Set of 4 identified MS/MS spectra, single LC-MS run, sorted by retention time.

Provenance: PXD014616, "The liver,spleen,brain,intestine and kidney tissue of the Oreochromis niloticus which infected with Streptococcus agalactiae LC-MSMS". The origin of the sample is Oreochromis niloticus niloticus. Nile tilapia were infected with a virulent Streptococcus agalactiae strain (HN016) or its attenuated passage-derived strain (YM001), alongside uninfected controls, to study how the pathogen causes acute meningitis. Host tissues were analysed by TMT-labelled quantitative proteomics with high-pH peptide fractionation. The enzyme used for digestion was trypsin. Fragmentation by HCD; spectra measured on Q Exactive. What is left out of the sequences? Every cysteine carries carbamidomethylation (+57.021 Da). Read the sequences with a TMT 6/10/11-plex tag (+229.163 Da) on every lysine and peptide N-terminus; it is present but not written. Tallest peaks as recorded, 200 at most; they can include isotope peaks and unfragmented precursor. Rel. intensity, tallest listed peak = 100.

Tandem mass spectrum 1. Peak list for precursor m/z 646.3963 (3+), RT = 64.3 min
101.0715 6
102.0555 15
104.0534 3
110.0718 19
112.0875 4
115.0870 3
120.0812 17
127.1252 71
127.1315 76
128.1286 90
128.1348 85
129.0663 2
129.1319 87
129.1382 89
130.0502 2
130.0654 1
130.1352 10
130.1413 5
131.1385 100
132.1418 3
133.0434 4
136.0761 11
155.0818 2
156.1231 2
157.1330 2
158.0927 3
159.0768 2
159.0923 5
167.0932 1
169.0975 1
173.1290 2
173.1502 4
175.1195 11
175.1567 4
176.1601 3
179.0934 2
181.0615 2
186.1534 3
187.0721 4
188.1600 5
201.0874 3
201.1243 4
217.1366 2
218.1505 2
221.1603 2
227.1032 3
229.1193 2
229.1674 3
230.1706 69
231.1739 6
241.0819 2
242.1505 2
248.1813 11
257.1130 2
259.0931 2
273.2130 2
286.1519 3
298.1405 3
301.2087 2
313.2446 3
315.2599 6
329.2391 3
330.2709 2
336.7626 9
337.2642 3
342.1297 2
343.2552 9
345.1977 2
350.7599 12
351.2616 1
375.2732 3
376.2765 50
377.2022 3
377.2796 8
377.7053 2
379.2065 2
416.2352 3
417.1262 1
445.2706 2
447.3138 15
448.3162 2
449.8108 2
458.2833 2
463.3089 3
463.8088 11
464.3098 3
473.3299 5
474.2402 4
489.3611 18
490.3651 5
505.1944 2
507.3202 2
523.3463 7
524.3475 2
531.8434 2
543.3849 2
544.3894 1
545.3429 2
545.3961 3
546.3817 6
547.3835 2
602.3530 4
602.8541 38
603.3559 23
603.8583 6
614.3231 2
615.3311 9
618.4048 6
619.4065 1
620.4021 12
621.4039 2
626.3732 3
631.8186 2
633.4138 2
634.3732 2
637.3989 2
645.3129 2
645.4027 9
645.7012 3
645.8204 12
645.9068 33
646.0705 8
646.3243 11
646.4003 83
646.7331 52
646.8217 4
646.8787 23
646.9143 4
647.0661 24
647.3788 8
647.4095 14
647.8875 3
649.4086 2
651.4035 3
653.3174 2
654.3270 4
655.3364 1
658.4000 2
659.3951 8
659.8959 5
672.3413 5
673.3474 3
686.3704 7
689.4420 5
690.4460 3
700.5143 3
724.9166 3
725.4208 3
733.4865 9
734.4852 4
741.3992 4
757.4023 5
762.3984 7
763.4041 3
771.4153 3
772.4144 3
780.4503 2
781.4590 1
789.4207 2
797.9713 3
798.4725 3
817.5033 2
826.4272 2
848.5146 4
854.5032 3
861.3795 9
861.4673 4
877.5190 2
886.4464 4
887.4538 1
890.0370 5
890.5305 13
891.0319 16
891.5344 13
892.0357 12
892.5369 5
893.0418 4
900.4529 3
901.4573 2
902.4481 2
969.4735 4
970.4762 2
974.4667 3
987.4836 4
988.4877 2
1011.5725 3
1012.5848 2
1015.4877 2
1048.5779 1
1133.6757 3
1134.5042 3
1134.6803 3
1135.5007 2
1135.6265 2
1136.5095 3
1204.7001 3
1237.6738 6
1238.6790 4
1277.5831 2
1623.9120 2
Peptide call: LKPEYDIMLK
Estimated confidence: 0.99
Alternative assignments: -
Cleavages seen: 8 of 9
Labelled peaks: 376.2765 y1 +K | 489.3611 y2 +L | 620.4021 y3 +M | 733.4865 y4 +I | 848.5146 y5 +D | 1011.5725 y6 +Y | 1237.6738 y8 +PE | 797.9713 y9^2 +K | 343.2552 b1 +L | 700.5143 b2 +K | 350.7599 b2^2 | 463.8088 b4^2 +PE | 545.3429 b5^2 +Y | 1204.7001 b6 +D | 602.8541 b6^2 | 659.3951 b7^2 +I | 724.9166 b8^2 +M | 315.2599 a1 | 646.4003 precursor^3 | 505.1944 internal-PEYD | 102.0555 imm(E) | 104.0534 imm(M) | 136.0761 imm(Y) | 230.1706 cleaved tag | 127.1252 reporter | 127.1315 reporter | 128.1286 reporter | 128.1348 reporter | 129.1319 reporter | 129.1382 reporter | 130.1352 reporter | 130.1413 reporter | 131.1385 reporter | 132.1418 reporter M+1 | 231.1739 cleaved tag M+1 | 351.2616 b2^2 M+1 | 377.2796 y1 M+1 | 464.3098 b4^2 M+1 | 490.3651 y2 M+1 | 603.3559 b6^2 M+1 | 603.8583 b6^2 M+2 | 621.4039 y3 M+1 | 646.7331 precursor^3 M+1 | 659.8959 b7^2 M+1 | 725.4208 b8^2 M+1 | 734.4852 y4 M+1 | 798.4725 y9^2 M+1 | 1012.5848 y6 M+1 | 1238.6790 y8 M+1

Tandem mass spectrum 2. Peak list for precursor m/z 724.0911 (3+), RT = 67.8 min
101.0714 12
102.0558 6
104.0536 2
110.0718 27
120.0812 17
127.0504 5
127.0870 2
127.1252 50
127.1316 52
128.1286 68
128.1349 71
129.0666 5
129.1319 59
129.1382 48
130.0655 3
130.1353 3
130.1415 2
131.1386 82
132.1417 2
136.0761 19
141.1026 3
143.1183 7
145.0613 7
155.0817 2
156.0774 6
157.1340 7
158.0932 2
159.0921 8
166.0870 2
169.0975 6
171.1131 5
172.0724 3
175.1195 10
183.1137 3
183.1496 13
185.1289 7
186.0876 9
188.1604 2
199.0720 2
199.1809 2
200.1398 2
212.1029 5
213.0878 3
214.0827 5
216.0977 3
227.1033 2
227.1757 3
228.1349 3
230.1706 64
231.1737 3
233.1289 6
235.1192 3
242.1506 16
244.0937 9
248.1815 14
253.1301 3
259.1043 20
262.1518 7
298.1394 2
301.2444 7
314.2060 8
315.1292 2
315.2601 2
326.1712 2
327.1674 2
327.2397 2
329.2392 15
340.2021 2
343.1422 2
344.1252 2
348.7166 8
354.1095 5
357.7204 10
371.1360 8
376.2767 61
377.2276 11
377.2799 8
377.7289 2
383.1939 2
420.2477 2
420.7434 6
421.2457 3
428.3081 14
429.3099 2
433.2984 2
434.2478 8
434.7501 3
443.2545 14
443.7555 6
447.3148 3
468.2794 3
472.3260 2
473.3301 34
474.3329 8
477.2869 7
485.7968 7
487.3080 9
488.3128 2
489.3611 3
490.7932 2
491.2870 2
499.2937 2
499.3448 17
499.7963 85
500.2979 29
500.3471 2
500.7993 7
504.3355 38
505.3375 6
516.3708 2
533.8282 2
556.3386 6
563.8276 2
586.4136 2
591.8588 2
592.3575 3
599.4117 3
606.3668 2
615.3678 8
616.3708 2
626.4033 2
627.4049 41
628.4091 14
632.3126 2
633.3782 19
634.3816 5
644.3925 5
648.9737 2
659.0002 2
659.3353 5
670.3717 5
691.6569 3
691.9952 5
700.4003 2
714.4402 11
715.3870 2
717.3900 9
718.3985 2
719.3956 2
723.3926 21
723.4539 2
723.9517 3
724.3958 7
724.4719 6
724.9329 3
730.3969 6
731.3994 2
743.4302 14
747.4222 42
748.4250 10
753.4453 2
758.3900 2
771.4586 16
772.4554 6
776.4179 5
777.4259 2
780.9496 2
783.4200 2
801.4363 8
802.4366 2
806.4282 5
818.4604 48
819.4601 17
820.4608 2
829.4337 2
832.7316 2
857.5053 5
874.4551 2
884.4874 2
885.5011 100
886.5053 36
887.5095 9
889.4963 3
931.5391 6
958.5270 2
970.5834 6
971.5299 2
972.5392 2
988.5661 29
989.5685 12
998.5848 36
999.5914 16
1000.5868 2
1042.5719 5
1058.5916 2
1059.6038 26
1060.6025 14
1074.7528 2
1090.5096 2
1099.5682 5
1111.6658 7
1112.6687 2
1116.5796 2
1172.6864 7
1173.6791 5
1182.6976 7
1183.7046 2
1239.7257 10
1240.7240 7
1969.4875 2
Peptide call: VVAQSGNIIAGIANEQK
Estimated confidence: 0.99
Alternative assignments: -
Cleavages seen: 16 of 16
Labelled peaks: 376.2767 y1 +K | 504.3355 y2 +Q | 633.3782 y3 +E | 747.4222 y4 +N | 818.4604 y5 +A | 931.5391 y6 +I | 988.5661 y7 +G | 1059.6038 y8 +A | 1172.6864 y9 +I | 329.2392 b1 +V | 428.3081 b2 +V | 499.3448 b3 +A | 627.4049 b4 +Q | 714.4402 b5 +S | 771.4586 b6 +G | 885.5011 b7 +N | 998.5848 b8 +I | 1111.6658 b9 +I | 1182.6976 b10 +A | 1239.7257 b11 +G | 487.3080 y2-NH3 | 615.3678 y3-H2O | 730.3969 y4-NH3 | 801.4363 y5-NH3 | 971.5299 y7-NH3 | 1042.5719 y8-NH3 | 753.4453 b6-H2O | 301.2444 a1 | 599.4117 a4 | 857.5053 a7 | 127.0504 internal-SG-H2O | 129.0666 internal-AG | 143.1183 internal-VA-CO | 145.0613 internal-SG | 157.1340 internal-IA-CO | 158.0932 internal-AN-CO | 171.1131 internal-VA | 172.0724 internal-GN | 185.1289 internal-IA | 186.0876 internal-AN | 199.1809 internal-II-CO | 200.1398 internal-NI-CO | 216.0977 internal-QS | 227.1757 internal-II | 228.1349 internal-NI | 242.1506 internal-IAG | 244.0937 internal-NE | 259.1043 internal-SGN | 315.1292 internal-ANE | 101.0714 imm(Q) | 102.0558 imm(E) | 230.1706 cleaved tag | 127.1252 reporter | 127.1316 reporter | 128.1286 reporter | 128.1349 reporter | 129.1319 reporter | 129.1382 reporter | 130.1353 reporter | 130.1415 reporter | 131.1386 reporter | 132.1417 reporter M+1 | 231.1737 cleaved tag M+1 | 377.2799 y1 M+1 | 429.3099 b2 M+1 | 488.3128 y2-NH3 M+1 | 500.3471 b3 M+1 | 505.3375 y2 M+1 | 616.3708 y3-H2O M+1 | 628.4091 b4 M+1 | 634.3816 y3 M+1 | 731.3994 y4-NH3 M+1 | 748.4250 y4 M+1 | 772.4554 b6 M+1 | 802.4366 y5-NH3 M+1 | 819.4601 y5 M+1 | 820.4608 y5 M+2 | 886.5053 b7 M+1 | 887.5095 b7 M+2 | 972.5392 y7-NH3 M+1 | 989.5685 y7 M+1 | 999.5914 b8 M+1 | 1000.5868 b8 M+2 | 1060.6025 y8 M+1 | 1112.6687 b9 M+1 | 1183.7046 b10 M+1 | 1240.7240 b11 M+1

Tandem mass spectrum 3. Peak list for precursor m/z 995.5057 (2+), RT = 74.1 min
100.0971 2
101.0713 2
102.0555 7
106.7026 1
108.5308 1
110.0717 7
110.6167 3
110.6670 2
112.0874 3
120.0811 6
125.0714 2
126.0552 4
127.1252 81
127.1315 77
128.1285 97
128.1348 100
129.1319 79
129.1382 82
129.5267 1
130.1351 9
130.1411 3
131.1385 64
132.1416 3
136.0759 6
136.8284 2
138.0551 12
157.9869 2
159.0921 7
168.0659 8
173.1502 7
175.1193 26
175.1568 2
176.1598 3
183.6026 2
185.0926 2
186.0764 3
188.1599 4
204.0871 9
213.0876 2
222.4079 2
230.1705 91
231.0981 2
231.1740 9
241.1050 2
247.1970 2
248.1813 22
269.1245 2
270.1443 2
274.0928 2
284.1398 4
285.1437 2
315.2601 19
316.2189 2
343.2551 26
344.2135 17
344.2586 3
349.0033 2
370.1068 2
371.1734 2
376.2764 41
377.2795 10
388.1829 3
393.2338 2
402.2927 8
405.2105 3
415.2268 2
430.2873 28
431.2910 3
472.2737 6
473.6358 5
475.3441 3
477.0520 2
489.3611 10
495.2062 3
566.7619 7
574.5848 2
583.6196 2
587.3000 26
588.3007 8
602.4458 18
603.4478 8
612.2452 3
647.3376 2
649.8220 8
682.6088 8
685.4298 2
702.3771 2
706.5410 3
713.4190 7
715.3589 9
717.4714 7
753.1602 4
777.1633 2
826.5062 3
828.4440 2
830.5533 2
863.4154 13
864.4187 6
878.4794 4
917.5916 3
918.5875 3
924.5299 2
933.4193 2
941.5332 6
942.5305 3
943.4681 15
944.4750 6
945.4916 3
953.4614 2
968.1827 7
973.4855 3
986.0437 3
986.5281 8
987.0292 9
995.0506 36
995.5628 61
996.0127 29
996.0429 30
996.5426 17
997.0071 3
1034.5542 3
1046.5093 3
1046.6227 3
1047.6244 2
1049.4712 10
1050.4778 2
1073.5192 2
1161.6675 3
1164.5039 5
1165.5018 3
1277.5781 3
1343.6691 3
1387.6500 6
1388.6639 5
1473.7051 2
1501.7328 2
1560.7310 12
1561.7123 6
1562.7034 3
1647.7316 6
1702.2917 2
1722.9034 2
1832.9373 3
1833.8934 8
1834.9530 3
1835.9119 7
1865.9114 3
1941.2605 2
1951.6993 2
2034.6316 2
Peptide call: LSPWIDADSEIETER
Estimated confidence: 0.99
Alternative assignments: -
Cleavages seen: 9 of 14
Labelled peaks: 175.1193 y1 +R | 405.2105 y3 +TE | 647.3376 y5 +IE | 863.4154 y7 +SE | 1049.4712 y9 +AD | 1164.5039 y10 +D | 1277.5781 y11 +I | 1560.7310 y13 +PW | 343.2551 b1 +L | 430.2873 b2 +S | 713.4190 b4 +PW | 826.5062 b5 +I | 941.5332 b6 +D | 1343.6691 b10 | 388.1829 y3-NH3 | 315.2601 a1 | 402.2927 a2 | 685.4298 a4 | 371.1734 internal-SPW | 102.0555 imm(E) | 112.0874 imm(R-NH3) | 159.0921 imm(W) | 230.1705 cleaved tag | 127.1252 reporter | 127.1315 reporter | 128.1285 reporter | 128.1348 reporter | 129.1319 reporter | 129.1382 reporter | 130.1351 reporter | 130.1411 reporter | 131.1385 reporter | 132.1416 reporter M+1 | 231.1740 cleaved tag M+1 | 344.2586 b1 M+1 | 431.2910 b2 M+1 | 864.4187 y7 M+1 | 942.5305 b6 M+1 | 1050.4778 y9 M+1 | 1165.5018 y10 M+1

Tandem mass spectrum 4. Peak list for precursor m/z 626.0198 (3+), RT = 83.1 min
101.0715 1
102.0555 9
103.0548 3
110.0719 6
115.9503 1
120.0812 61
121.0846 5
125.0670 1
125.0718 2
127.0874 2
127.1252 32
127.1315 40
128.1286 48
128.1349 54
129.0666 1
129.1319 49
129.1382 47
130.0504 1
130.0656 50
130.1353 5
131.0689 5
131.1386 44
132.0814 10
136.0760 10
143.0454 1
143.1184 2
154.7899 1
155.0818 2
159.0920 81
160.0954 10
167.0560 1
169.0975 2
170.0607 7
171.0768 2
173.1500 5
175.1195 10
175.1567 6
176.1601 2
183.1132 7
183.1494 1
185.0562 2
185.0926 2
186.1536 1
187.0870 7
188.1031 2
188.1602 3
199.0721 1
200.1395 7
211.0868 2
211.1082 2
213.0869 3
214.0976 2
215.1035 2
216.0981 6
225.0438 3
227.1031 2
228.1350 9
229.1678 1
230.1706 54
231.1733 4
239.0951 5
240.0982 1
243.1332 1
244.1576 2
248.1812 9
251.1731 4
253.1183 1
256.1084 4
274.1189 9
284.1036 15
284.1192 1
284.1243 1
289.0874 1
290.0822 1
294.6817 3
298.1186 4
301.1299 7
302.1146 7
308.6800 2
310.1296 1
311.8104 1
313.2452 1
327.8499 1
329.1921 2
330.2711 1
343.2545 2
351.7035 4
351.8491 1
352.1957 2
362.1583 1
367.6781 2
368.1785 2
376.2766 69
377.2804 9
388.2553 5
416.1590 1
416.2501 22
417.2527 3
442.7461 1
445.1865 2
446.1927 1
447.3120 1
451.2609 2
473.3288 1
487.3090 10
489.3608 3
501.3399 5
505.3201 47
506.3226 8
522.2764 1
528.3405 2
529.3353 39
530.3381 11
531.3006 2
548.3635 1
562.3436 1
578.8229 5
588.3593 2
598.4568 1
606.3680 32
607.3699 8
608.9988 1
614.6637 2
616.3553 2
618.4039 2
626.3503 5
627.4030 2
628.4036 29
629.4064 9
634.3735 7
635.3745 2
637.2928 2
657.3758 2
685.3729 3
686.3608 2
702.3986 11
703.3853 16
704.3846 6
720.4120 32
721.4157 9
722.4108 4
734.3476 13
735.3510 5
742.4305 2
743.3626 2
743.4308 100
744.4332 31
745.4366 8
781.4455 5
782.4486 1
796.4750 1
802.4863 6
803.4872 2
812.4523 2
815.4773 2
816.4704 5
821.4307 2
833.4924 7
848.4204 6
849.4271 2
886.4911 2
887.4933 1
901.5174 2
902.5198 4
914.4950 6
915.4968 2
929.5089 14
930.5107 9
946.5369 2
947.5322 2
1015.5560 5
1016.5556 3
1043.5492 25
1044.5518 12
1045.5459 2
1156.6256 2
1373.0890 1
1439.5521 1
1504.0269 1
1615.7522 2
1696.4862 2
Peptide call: WIVDWNLNTEK
Estimated confidence: 0.99
Alternative assignments: -
Cleavages seen: 10 of 10
Labelled peaks: 376.2766 y1 +K | 505.3201 y2 +E | 606.3680 y3 +T | 720.4120 y4 +N | 833.4924 y5 +L | 947.5322 y6 +N | 416.2501 b1 +W | 529.3353 b2 +I | 628.4036 b3 +V | 743.4308 b4 +D | 929.5089 b5 +W | 1043.5492 b6 +N | 487.3090 y2-H2O | 244.1576 y2-H2O^2 | 588.3593 y3-H2O | 294.6817 y3-H2O^2 | 702.3986 y4-H2O | 703.3853 y4-NH3 | 351.7035 y4-H2O^2 | 352.1957 y4-NH3^2 | 815.4773 y5-H2O | 816.4704 y5-NH3 | 388.2553 a1 | 501.3399 a2 | 901.5174 a5 | 1015.5560 a6 | 188.1031 internal-NT-CO | 200.1395 internal-NL-CO | 215.1035 internal-VD | 216.0981 internal-NT | 228.1350 internal-NL | 274.1189 internal-DW-CO | 301.1299 internal-WN | 302.1146 internal-DW | 416.1590 internal-DWN | 102.0555 imm(E) | 159.0920 imm(W) | 230.1706 cleaved tag | 127.1252 reporter | 127.1315 reporter | 128.1286 reporter | 128.1349 reporter | 129.1319 reporter | 129.1382 reporter | 130.1353 reporter | 131.1386 reporter | 160.0954 imm(W) M+1 | 231.1733 cleaved tag M+1 | 377.2804 y1 M+1 | 417.2527 b1 M+1 | 506.3226 y2 M+1 | 530.3381 b2 M+1 | 607.3699 y3 M+1 | 629.4064 b3 M+1 | 704.3846 y4-NH3 M+1 | 721.4157 y4 M+1 | 744.4332 b4 M+1 | 745.4366 b4 M+2 | 930.5107 b5 M+1 | 1016.5556 a6 M+1 | 1044.5518 b6 M+1 | 1045.5459 b6 M+2